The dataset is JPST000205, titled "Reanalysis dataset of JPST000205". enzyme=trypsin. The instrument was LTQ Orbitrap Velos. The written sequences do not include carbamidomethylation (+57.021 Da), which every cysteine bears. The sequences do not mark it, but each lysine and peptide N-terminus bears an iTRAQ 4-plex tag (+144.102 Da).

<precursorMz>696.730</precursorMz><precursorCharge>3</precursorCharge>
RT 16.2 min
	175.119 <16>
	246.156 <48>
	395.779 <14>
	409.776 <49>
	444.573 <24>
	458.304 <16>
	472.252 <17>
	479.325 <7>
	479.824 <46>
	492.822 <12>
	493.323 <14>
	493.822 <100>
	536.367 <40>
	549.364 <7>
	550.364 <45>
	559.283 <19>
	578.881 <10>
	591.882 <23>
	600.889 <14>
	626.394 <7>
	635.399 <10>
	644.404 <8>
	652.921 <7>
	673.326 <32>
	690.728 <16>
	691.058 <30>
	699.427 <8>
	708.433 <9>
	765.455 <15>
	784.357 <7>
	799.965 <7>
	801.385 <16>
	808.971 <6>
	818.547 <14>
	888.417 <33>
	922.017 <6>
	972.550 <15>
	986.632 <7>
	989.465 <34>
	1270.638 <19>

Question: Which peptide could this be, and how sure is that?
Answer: KKEPAITSQNSPEAR
Certainty: 99%

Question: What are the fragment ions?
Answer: [(175.119, "y1"), (246.156, "y2"), (409.776, "b3^2"), (458.304, "b4^2"), (472.252, "y4"), (493.822, "b5^2"), (550.364, "b6^2"), (559.283, "y5"), (591.882, "b7-H2O^2"), (600.889, "b7^2"), (635.399, "b8-H2O^2"), (644.404, "b8^2"), (673.326, "y6"), (690.728, "prec-H2O^3"), (691.058, "prec-NH3^3"), (699.427, "b9-H2O^2"), (708.433, "b9^2"), (765.455, "b10^2"), (784.357, "y7-NH3"), (799.965, "b11-H2O^2"), (801.385, "y7"), (808.971, "b11^2"), (818.547, "b3"), (888.417, "y8"), (922.017, "b13^2"), (986.632, "b5"), (989.465, "y9"), (1270.638, "y12")]